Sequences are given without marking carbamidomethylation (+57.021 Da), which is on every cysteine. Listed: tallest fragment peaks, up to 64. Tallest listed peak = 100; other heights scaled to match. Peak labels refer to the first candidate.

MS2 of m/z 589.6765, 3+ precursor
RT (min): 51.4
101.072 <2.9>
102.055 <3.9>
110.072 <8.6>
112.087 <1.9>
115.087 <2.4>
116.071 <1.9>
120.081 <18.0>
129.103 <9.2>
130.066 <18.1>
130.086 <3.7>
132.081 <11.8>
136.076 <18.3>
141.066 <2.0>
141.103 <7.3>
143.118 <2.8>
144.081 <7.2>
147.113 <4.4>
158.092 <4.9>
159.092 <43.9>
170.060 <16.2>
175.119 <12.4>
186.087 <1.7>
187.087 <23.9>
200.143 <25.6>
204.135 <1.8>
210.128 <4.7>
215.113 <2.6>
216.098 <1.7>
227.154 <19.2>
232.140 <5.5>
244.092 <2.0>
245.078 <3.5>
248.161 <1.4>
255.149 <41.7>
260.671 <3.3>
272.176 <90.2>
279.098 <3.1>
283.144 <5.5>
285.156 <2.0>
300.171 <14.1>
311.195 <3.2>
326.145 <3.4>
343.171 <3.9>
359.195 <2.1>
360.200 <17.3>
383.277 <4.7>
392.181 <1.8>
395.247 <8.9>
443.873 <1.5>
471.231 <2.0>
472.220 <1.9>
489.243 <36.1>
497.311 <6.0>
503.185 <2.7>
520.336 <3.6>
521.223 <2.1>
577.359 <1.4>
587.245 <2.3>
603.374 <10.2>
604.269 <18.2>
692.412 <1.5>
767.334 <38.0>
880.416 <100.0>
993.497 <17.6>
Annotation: 147.113 y1, 248.161 y2, 383.277 b3, 520.336 b4, 260.671 b4 2+, 311.195 b5 2+, 129.103 y1-H2O, 130.086 y1-NH3, 116.071 y2-NH3 2+, 359.195 y3-H2O, 603.374 b5-H2O, 102.055 imm. E, 110.072 imm. H, 112.087 imm. R-NH3
Best match: RLIHTALSTINGIETK (confidence 0.90)
Chemical formula: C77H135N23O24
Error: +1.5 ppm
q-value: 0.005
Protein: RNA-binding protein KhpB (khpB, A0AAE6M8Q9)
Precursor neutral mass: 1766.008 Da
Looks chimeric with: WILYDEQGR (2+), giving 175.119 y1, 232.140 y2, 300.171 b2, 360.200 y3, 489.243 y4, 604.269 y5, 767.334 y6, 880.416 y7, 993.497 y8

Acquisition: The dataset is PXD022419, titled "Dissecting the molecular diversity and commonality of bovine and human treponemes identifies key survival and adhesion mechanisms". Sample conditions: material: cell pellet. Proteolysis was carried out with trypsin. Mass spectrometer used: Q Exactive.